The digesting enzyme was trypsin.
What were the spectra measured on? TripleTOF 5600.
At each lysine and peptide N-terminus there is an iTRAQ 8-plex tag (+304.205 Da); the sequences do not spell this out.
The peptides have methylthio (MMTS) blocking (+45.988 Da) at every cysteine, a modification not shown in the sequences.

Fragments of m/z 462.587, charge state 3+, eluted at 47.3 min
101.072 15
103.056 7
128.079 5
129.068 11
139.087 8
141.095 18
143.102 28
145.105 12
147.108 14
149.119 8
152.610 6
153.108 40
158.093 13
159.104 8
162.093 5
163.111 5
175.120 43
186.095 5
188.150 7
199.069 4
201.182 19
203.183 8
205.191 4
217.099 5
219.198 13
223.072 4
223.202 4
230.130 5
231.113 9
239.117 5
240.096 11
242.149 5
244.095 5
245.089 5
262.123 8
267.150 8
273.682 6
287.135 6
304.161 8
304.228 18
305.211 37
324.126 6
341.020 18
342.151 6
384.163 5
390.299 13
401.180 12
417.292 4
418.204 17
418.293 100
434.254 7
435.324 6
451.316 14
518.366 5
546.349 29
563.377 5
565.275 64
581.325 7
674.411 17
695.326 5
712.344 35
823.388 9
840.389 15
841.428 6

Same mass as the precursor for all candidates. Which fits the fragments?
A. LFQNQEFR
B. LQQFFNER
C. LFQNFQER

Choice B (LQQFFNER). How many b and y ions does each candidate match? 2 for A, 9 for B and 3 for C.

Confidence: very strong
Peaks accounted for: 101.072 [imm Q] | 158.093 [y1-NH3] | 175.120 [y1] | 244.095 [NE internal] | 287.135 [y2-NH3] | 304.161 [y2] | 305.211 [intact tag] | 390.299 [a1] | 401.180 [y3-NH3] | 418.204 [y3] | 418.293 [b1] | 518.366 [a2] | 546.349 [b2] | 565.275 [y4] | 674.411 [b3] | 695.326 [y5-NH3] | 712.344 [y5] | 823.388 [y6-NH3] | 840.389 [y6]